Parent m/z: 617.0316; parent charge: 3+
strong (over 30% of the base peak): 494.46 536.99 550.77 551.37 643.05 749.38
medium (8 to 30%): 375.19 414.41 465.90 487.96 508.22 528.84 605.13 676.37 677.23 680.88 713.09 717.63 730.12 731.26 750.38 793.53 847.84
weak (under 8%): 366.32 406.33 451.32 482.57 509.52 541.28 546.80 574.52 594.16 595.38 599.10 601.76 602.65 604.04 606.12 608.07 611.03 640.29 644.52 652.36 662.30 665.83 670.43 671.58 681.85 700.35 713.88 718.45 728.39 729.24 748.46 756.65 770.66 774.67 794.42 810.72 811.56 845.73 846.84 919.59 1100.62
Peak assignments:
| m/z | ion |
|---|---|
| 508.22 | y2 |
| 595.38 | y3 |
| 652.36 | y4 |
| 749.38 | y5 |
| 375.19 | y5^2 |
| 919.59 | y7 |
| 528.84 | y8^2 |
| 793.53 | b4 |
| 465.90 | b5^2 |
| 494.46 | b6^2 |
| 1100.62 | b7 |
| 550.77 | b7^2 |
| 731.26 | y5-H2O |
| 643.05 | y10-H2O^2 |
| 676.37 | b3-H2O |
| 750.38 | y5+i |
| 794.42 | b4+i |
Putative IDs: {"(+304.21)-ELFVHGLPGSGK(+304.21)": "99%"}
Formula: C73[13C]14H139N17[15N]4O22 | Theoretical neutral mass: 1848.0755 Da | Precursor mass error: -1.3 ppm | Share of listed intensity explained: 54% | Bond coverage: 7 of 11 | Observed mass: 1848.073 Da | Residues the ladder does not order: E1-V4, G11-K12

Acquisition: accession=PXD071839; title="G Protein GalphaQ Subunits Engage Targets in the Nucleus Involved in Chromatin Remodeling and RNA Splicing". Source organism: Homo sapiens. The sample: strain: HEK293A; material: cells; extract: streptavidin pulldown of biotinylated proteins; multiplexed conditions: Galphaq(Q209L)-TurboID, Galphaq(wild type)-TurboID, TurboID-CaaX control. Peptides were generated by digestion with trypsin. The peptide ions were fragmented by CID; the mass spectrometer was Orbitrap Fusion. The fragment scans are low resolution (about ±0.5 m/z).